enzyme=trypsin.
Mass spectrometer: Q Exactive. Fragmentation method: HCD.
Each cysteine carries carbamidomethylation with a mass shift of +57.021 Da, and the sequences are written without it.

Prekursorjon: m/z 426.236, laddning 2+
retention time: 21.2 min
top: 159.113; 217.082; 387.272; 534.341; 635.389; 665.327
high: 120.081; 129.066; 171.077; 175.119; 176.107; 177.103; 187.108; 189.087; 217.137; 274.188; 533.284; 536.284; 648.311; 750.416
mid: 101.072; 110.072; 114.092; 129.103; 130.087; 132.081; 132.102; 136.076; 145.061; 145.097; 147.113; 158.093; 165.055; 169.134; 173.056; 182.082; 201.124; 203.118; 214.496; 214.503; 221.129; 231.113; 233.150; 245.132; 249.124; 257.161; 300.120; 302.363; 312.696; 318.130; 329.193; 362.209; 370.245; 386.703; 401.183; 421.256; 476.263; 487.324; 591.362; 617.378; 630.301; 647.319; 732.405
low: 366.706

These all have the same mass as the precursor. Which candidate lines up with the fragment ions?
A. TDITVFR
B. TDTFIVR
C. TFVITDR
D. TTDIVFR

(B)

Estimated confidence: secure
Fragment assignments: 175.119 [y1] | 274.188 [y2] | 387.272 [y3] | 534.341 [y4] | 635.389 [y5] | 750.416 [y6] | 217.082 [b2] | 318.130 [b3] | 158.093 [y1-NH3] | 257.161 [y2-NH3] | 370.245 [y3-NH3] | 617.378 [y5-H2O] | 732.405 [y6-H2O] | 366.706 [y6-H2O++] | 300.120 [b3-H2O] | 189.087 [a2] | 221.129 [int. TF-CO] | 231.113 [int. TF-H2O] | 249.124 [int. TF] | 362.209 [int. TFI] | 120.081 [F immonium]